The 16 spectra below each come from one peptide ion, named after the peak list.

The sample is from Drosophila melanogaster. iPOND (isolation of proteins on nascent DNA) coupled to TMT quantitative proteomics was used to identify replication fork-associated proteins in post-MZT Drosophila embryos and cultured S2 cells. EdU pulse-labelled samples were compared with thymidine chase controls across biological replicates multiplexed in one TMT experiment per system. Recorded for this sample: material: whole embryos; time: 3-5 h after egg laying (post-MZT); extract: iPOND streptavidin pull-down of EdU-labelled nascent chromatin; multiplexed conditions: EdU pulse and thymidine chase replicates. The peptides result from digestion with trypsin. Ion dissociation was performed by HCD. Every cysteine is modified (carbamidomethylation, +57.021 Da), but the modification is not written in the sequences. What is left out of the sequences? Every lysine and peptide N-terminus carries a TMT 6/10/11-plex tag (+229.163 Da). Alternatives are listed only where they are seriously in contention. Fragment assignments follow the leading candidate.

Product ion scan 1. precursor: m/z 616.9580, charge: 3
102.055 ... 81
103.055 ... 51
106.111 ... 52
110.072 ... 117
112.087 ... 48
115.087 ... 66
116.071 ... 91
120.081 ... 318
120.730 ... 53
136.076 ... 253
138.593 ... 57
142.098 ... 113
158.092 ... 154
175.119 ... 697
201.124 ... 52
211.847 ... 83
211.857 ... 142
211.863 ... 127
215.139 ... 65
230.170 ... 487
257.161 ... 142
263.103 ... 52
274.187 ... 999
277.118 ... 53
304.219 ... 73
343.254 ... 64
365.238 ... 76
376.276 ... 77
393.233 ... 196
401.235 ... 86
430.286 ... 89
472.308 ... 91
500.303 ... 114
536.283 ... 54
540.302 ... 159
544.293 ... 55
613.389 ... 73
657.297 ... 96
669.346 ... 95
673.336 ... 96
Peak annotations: y1 +R = 175.119 | y2 +V = 274.187 | y4 +FD = 536.283 | b1 +Y = 393.233 | b2 +F = 540.302 | b3 +E = 669.346 | b8^2+ = 657.297 | y1-17 = 158.092 | y2-17 = 257.161 | a1 = 365.238 | int. DF = 263.103 | int. FE = 277.118 | imm. E = 102.055 | imm. R-17 = 112.087 | imm. F = 120.081 | imm. Y = 136.076 | whole tag = 230.170
Best match: YFEERDEDFDVR, probability 0.99
Elemental formula: C79[13C]4H118N19[15N]O28
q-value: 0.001
Precursor neutral mass: 1847.852 Da
Order taken from the database: E4-D8, F9-D10

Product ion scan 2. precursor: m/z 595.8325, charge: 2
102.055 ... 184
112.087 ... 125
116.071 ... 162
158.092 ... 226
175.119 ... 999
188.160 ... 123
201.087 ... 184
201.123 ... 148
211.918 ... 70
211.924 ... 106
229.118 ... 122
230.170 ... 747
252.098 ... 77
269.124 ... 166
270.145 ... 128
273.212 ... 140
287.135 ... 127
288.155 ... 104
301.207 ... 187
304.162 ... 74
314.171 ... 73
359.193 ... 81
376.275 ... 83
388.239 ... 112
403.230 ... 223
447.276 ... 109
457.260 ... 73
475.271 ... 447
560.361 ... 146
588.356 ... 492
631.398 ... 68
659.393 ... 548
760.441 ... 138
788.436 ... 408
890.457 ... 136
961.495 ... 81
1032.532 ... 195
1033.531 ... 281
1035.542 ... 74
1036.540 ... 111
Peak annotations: y1 +R = 175.119 | y2 +E = 304.162 | y3 +V = 403.230 | y8 = 890.457 | b1 +A = 301.207 | b2 +S = 388.239 | b3 +S = 475.271 | b4 +L = 588.356 | b5 +A = 659.393 | b6 +E = 788.436 | y1-17 = 158.092 | y2-17 = 287.135 | b3-18 = 457.260 | a1 = 273.212 | a3 = 447.276 | a4 = 560.361 | a5 = 631.398 | a6 = 760.441 | int. AE = 201.087 | int. SL = 201.123 | int. EV = 229.118 | int. SSL-18 = 270.145 | int. SSL = 288.155 | int. LAE = 314.171 | int. SSLA = 359.193 | imm. E = 102.055 | imm. R-17 = 112.087 | whole tag = 230.170
Best match: ASSLAEVER, probability 0.99
Elemental formula: C47[13C]4H88N13[15N]O18
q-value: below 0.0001
Precursor neutral mass: 1189.650 Da
Order taken from the database: none

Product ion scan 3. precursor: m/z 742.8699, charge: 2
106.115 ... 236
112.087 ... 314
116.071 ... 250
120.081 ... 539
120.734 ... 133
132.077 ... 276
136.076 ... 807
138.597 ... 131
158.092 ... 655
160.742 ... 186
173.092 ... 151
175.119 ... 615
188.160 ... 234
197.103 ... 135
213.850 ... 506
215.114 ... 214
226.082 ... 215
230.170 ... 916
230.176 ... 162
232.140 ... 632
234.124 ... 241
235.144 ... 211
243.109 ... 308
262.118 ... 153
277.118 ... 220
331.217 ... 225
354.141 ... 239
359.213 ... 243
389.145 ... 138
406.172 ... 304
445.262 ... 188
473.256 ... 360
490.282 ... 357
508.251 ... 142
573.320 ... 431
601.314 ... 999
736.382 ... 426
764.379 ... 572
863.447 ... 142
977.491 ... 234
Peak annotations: y1 +R = 175.119 | y2 +G = 232.140 | y4 +FE = 508.251 | b1 +E = 359.213 | b2 +N = 473.256 | b3 +Q = 601.314 | b4 +Y = 764.379 | b5 +V = 863.447 | b6 +N = 977.491 | y1-17 = 158.092 | y2-17 = 215.114 | a1 = 331.217 | a2 = 445.262 | a3 = 573.320 | a4 = 736.382 | int. NF-28 = 234.124 | int. NQ = 243.109 | int. NF = 262.118 | int. FE = 277.118 | int. NQY = 406.172 | imm. R-17 = 112.087 | imm. F = 120.081 | imm. Y = 136.076 | whole tag = 230.170
Best match: ENQYVNFEGR, probability 0.99
Elemental formula: C62[13C]4H98N17[15N]O21
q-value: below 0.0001
Precursor neutral mass: 1483.725 Da
Order taken from the database: F7-E8

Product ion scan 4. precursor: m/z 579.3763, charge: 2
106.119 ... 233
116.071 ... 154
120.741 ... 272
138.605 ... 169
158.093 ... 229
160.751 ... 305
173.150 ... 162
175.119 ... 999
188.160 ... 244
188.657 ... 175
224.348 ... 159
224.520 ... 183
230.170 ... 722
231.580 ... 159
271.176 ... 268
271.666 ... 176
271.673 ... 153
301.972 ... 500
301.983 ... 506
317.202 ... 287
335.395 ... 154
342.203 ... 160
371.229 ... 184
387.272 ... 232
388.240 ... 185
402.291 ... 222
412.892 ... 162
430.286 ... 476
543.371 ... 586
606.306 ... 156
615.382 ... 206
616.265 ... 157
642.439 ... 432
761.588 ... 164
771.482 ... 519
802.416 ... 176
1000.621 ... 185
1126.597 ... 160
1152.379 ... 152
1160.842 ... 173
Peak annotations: y1 +R = 175.119 | y3 +VL = 387.272 | y5 +VE = 615.382 | b1 +S = 317.202 | b2 +I = 430.286 | b3 +I = 543.371 | b4 +V = 642.439 | b5 +E = 771.482 | y1-17 = 158.093 | y2-17 = 271.176 | a2 = 402.291 | int. IVE = 342.203 | whole tag = 230.170
Best match: SIIVEVLR, probability 0.98
Elemental formula: C50[13C]4H97N12[15N]O14
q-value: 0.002
Precursor neutral mass: 1156.738 Da
Order taken from the database: V6-L7

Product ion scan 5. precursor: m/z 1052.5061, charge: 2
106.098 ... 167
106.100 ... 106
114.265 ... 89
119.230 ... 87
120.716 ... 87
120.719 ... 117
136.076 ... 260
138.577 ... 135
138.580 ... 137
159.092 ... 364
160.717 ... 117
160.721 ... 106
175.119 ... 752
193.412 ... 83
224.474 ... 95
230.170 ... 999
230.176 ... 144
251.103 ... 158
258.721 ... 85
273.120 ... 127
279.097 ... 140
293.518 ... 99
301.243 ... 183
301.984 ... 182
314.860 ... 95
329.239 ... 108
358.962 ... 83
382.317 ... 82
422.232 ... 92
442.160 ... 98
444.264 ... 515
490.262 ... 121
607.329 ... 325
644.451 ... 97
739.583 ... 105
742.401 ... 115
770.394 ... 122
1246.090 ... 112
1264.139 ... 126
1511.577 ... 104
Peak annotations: y1 +R = 175.119 | y4 +SLD = 490.262 | b1 +V = 329.239 | b2 +D = 444.264 | b3 +Y = 607.329 | b4 +Y = 770.394 | y2-17 = 273.120 | a1 = 301.243 | a4 = 742.401 | int. DY-28 = 251.103 | int. DY = 279.097 | int. DYY = 442.160 | imm. Y = 136.076 | imm. W = 159.092 | whole tag = 230.170
Best match: VDYYLEEETGWSLDR, probability 0.90
Elemental formula: C92[13C]4H139N20[15N]O32
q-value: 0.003
Precursor neutral mass: 2102.998 Da
Order taken from the database: L5-W11, S12-D14

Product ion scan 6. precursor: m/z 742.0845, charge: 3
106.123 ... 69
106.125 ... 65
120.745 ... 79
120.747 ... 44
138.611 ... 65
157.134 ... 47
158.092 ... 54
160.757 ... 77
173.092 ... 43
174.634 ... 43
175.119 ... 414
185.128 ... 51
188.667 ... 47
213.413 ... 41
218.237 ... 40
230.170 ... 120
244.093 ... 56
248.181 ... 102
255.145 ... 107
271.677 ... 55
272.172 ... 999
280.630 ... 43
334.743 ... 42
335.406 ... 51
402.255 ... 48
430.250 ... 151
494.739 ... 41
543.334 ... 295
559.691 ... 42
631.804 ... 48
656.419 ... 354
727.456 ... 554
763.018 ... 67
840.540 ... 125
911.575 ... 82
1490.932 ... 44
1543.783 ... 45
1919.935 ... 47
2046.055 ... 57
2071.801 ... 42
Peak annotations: y1 +R = 175.119 | y2 +P = 272.172 | b2 +AE = 430.250 | b3 +L = 543.334 | b4 +L = 656.419 | b5 +A = 727.456 | b6 +L = 840.540 | b7 +A = 911.575 | y1-17 = 158.092 | y2-17 = 255.145 | a2 = 402.255 | int. LA-28 = 157.134 | int. LA = 185.128 | int. EN = 244.093 | whole tag = 230.170
Best match: AELLALAENLIQSELDPR, probability 0.90
Elemental formula: C95[13C]4H167N24[15N]O32
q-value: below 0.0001
Precursor neutral mass: 2223.232 Da
Order taken from the database: A1-E2, E8-D16

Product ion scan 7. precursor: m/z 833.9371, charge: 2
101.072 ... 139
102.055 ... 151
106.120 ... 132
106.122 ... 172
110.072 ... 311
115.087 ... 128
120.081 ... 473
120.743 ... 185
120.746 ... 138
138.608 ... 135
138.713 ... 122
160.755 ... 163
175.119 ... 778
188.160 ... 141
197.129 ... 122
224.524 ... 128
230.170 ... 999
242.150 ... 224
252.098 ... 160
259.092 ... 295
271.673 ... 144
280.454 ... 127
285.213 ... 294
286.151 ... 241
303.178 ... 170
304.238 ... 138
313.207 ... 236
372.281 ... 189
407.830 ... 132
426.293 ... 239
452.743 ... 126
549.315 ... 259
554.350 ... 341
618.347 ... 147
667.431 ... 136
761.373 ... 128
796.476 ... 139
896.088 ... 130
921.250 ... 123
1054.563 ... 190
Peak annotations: y1 +R = 175.119 | y2 +Q = 303.178 | y4 +FV = 549.315 | b3 +M[Oxidation]LQ = 618.347 | y2-17 = 286.151 | b2-64 = 426.293 | b3-64 = 554.350 | b4-64 = 667.431 | b5-64 = 796.476 | b7-64 = 1054.563 | imm. Q = 101.072 | imm. E = 102.055 | imm. F = 120.081 | whole tag = 230.170
Best match: M[Oxidation]LQIEEEFVQR, probability 0.90
Elemental formula: C70[13C]4H120N17[15N]O23S
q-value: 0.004
Precursor neutral mass: 1665.860 Da
Order taken from the database: M1-Q3, I4-E7, F8-V9

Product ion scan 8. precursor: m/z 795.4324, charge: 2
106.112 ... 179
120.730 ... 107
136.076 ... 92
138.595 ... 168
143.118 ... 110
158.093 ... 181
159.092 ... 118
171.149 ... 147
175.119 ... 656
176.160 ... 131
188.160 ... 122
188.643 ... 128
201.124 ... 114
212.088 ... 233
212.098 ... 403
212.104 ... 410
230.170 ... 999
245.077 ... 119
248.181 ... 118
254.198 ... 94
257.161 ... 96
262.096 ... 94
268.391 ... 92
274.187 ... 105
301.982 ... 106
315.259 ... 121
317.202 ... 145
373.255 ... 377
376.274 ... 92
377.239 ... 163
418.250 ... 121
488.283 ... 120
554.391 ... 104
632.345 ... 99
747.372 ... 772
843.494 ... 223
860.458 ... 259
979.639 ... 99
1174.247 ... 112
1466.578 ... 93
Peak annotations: y1 +R = 175.119 | y2 +V = 274.187 | y3 +V = 373.255 | y4 +D = 488.283 | y7 +IIE = 843.494 | b1 +S = 317.202 | b2 +T = 418.250 | b4 +VD = 632.345 | b5 +D = 747.372 | b6 +I = 860.458 | y1-17 = 158.093 | y2-17 = 257.161 | whole tag = 230.170
Best match: STVDDIIEDVVR, probability 0.99
Elemental formula: C65[13C]4H117N16[15N]O25
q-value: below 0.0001
Precursor neutral mass: 1588.850 Da
Order taken from the database: V3-D4, I7-E8

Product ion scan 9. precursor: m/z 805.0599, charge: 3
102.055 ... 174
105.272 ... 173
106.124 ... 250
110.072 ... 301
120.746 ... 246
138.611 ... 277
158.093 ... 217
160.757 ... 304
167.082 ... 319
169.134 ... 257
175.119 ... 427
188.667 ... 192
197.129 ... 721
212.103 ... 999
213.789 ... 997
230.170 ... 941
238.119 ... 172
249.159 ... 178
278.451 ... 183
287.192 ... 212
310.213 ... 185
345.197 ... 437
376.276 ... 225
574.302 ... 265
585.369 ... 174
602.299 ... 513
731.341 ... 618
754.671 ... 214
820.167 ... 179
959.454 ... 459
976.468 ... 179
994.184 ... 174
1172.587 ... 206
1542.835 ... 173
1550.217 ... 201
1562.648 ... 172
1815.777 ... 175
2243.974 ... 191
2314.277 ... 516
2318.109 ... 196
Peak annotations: y1 +R = 175.119 | y7 = 976.468 | y9 +PV = 1172.587 | b1 +D = 345.197 | b4 +AGE = 602.299 | b5 +E = 731.341 | b7 +LD = 959.454 | y1-17 = 158.093 | a4 = 574.302 | int. PVL = 310.213 | imm. E = 102.055 | imm. H = 110.072 | whole tag = 230.170
Best match: DAGEELDPNAPVLYVEHCR, probability 0.90
Elemental formula: C101[13C]4H162N27[15N]O35S
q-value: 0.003
Precursor neutral mass: 2412.158 Da
Order taken from the database: A2-E4, L6-D7, P8-A10, P11-V12, L13-C18

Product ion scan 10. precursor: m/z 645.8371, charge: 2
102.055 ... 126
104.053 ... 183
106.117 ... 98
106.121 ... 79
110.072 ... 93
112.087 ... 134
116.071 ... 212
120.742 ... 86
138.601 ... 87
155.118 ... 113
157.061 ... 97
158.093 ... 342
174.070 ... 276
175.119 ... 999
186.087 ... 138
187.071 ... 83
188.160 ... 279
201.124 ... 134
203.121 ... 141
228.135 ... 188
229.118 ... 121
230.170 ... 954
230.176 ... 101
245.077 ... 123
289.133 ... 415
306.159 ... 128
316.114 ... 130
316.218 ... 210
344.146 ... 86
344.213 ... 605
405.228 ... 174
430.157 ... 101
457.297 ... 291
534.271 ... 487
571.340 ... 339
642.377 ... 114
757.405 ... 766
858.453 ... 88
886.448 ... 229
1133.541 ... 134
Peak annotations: y1 +R = 175.119 | y2 +M = 306.159 | y3 +V = 405.228 | y4 +E = 534.271 | b1 +N = 344.213 | b2 +L = 457.297 | b3 +N = 571.340 | b4 +A = 642.377 | b5 +D = 757.405 | b6 +E = 886.448 | y1-17 = 158.093 | y2-17 = 289.133 | a1 = 316.218 | a6 = 858.453 | int. NA = 186.087 | int. AD = 187.071 | int. EV-28 = 201.124 | int. LN = 228.135 | int. EV = 229.118 | int. DE = 245.077 | int. ADE = 316.114 | int. DEV = 344.146 | int. NADE = 430.157 | imm. E = 102.055 | imm. M = 104.053 | imm. R-17 = 112.087 | whole tag = 230.170
Best match: NLNADEVMR, probability 0.99
Elemental formula: C50[13C]4H92N15[15N]O18S
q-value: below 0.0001
Precursor neutral mass: 1289.660 Da
Order taken from the database: none

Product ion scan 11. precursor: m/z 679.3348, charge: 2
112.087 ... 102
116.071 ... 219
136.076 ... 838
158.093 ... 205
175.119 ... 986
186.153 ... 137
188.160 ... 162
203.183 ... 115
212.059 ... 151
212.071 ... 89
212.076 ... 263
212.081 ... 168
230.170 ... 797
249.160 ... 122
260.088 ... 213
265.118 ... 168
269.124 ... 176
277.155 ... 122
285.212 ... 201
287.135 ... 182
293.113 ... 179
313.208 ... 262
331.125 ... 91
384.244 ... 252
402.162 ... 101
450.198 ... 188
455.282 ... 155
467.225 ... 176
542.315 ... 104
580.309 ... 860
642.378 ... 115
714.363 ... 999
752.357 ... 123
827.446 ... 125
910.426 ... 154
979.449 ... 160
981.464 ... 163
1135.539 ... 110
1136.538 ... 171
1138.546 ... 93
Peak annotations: y1 +R = 175.119 | y3 +YE = 467.225 | y4 +I = 580.309 | y6 +GD = 752.357 | y8 +AS = 910.426 | y9 +A = 981.464 | y1-17 = 158.093 | y2-17 = 287.135 | y3-17 = 450.198 | b2-64 = 384.244 | b3-64 = 455.282 | b4-64 = 542.315 | b6-64 = 714.363 | b7-64 = 827.446 | int. SGD = 260.088 | int. ASGD = 331.125 | imm. R-17 = 112.087 | imm. Y = 136.076 | whole tag = 230.170
Best match: M[Oxidation]AASGDIYER, probability 0.99
Elemental formula: C54[13C]4H93N14[15N]O20S
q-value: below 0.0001
Precursor neutral mass: 1356.655 Da
Order taken from the database: A3-S4, G5-D6, Y8-E9

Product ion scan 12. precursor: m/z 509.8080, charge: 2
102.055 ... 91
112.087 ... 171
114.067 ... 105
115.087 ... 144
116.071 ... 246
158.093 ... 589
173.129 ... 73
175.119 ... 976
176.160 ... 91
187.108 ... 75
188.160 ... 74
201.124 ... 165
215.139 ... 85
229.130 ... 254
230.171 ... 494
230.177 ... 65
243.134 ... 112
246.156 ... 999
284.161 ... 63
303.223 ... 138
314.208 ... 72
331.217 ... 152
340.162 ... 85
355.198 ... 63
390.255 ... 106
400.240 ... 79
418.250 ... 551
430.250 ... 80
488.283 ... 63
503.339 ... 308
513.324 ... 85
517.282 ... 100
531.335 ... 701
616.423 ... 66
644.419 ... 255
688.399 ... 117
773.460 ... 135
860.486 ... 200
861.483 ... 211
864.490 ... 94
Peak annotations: y1 +R = 175.119 | y2 +A = 246.156 | y4 +LE = 488.283 | y6 +SL = 688.399 | b1 +T = 331.217 | b2 +S = 418.250 | b3 +L = 531.335 | b4 +L = 644.419 | b5 +E = 773.460 | y1-17 = 158.093 | y2-17 = 229.130 | b2-18 = 400.240 | b3-18 = 513.324 | a1 = 303.223 | a2 = 390.255 | a3 = 503.339 | a4 = 616.423 | int. SL-28 = 173.129 | int. SL = 201.124 | int. LE-28 = 215.139 | int. LE = 243.134 | int. SLL = 314.208 | imm. E = 102.055 | imm. R-17 = 112.087 | whole tag = 230.171
Best match: TSLLEAR, probability 0.99
Elemental formula: C41[13C]4H80N11[15N]O14
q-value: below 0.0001
Precursor neutral mass: 1017.601 Da
Order taken from the database: none

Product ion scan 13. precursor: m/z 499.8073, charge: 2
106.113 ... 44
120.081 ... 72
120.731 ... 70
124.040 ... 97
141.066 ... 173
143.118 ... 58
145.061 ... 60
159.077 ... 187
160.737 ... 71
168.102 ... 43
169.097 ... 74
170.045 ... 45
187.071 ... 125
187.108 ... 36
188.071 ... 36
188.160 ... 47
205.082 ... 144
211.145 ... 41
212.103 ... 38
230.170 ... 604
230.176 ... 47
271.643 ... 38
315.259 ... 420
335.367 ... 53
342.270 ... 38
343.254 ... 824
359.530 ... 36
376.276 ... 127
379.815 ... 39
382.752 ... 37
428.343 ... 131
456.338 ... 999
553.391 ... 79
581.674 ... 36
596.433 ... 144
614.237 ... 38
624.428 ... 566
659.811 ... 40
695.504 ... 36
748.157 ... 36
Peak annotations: y2 +DA = 205.082 | b1 +L = 343.254 | b2 +I = 456.338 | b3 +P = 553.391 | b4 +A = 624.428 | y2-18 = 187.071 | a1 = 315.259 | a2 = 428.343 | a4 = 596.433 | int. PA = 169.097 | int. IP = 211.145 | whole tag = 230.170
Best match: LIPAVADA, probability 0.95
Elemental formula: C43[13C]4H80N9[15N]O13
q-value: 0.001
Precursor neutral mass: 997.600 Da
Order taken from the database: V5-A6, D7-A8

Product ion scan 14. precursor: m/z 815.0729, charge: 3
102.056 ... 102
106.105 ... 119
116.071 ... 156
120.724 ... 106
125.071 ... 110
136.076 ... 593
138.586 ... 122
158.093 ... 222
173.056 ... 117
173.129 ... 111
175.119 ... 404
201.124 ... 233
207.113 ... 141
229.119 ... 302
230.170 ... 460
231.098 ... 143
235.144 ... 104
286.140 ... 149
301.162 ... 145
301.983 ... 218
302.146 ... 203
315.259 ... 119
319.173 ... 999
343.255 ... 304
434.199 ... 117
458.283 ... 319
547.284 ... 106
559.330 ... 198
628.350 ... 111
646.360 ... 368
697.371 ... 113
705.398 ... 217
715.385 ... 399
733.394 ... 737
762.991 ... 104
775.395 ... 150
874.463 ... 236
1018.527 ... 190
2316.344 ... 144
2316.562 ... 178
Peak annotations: y1 +R = 175.119 | y3 +GS = 319.173 | y4 +D = 434.199 | y5 +L = 547.284 | y7 +EV = 775.395 | y8 +V = 874.463 | b1 +I = 343.255 | b2 +D = 458.283 | b3 +T = 559.330 | b4 +S = 646.360 | b5 +S = 733.394 | b8 +LGD = 1018.527 | y1-17 = 158.093 | y3-18 = 301.162 | y3-17 = 302.146 | b4-18 = 628.350 | b5-18 = 715.385 | a1 = 315.259 | a5 = 705.398 | int. GD = 173.056 | int. SL-28 = 173.129 | int. SL = 201.124 | int. VE = 229.119 | int. TE = 231.098 | int. LGD = 286.140 | imm. E = 102.056 | imm. Y = 136.076 | whole tag = 230.170
Best match: IDTSSLGDSTEAYVEVLDGSR, probability 0.99
Elemental formula: C100[13C]4H168N25[15N]O41
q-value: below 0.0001
Precursor neutral mass: 2442.197 Da
Order taken from the database: L6-D8, S9-Y13, E15-V16, G19-S20

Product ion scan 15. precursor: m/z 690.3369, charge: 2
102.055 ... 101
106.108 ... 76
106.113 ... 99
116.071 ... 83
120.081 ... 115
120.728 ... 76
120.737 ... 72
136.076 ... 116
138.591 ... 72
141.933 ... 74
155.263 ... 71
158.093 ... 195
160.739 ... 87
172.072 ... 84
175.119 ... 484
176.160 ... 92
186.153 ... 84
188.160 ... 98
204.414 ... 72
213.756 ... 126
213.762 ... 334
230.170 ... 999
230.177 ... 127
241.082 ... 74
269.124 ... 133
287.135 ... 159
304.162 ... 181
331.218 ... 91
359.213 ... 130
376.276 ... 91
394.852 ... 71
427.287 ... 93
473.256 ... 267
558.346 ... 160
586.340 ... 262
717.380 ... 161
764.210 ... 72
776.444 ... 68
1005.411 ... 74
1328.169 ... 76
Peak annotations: y1 +R = 175.119 | y2 +E = 304.162 | b1 +E = 359.213 | b2 +N = 473.256 | b3 +L = 586.340 | b4 +M = 717.380 | y1-17 = 158.093 | y2-17 = 287.135 | a1 = 331.218 | a3 = 558.346 | imm. E = 102.055 | whole tag = 230.170
Best match: ENLMTEEER, probability 0.99
Elemental formula: C53[13C]4H95N14[15N]O22S
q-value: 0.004
Precursor neutral mass: 1378.659 Da
Order taken from the database: T5-E7

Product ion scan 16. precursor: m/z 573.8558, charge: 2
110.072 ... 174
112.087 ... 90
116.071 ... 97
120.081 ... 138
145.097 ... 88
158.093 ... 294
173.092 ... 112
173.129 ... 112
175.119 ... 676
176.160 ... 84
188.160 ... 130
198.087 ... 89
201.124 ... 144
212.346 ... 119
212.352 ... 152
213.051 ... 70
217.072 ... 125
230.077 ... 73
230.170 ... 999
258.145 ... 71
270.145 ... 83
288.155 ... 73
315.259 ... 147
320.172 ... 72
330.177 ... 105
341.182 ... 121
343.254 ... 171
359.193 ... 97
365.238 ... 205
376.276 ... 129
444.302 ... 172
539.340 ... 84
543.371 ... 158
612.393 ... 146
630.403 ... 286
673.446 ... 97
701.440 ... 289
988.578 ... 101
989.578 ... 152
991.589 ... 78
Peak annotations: y1 +R = 175.119 | b1 +L = 343.254 | b2 +T = 444.302 | b3 +V = 543.371 | b4 +S = 630.403 | b5 +A = 701.440 | y1-17 = 158.093 | y3-17 = 330.177 | b4-18 = 612.393 | a1 = 315.259 | a5 = 673.446 | int. VSA = 258.145 | int. TVS-18 = 270.145 | int. TVS = 288.155 | int. TVSA = 359.193 | imm. R-17 = 112.087 | whole tag = 230.170
Best match: LTVSAVTAR, probability 0.99
Elemental formula: C47[13C]4H92N13[15N]O15
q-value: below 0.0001
Precursor neutral mass: 1145.697 Da
Order taken from the database: V6-A8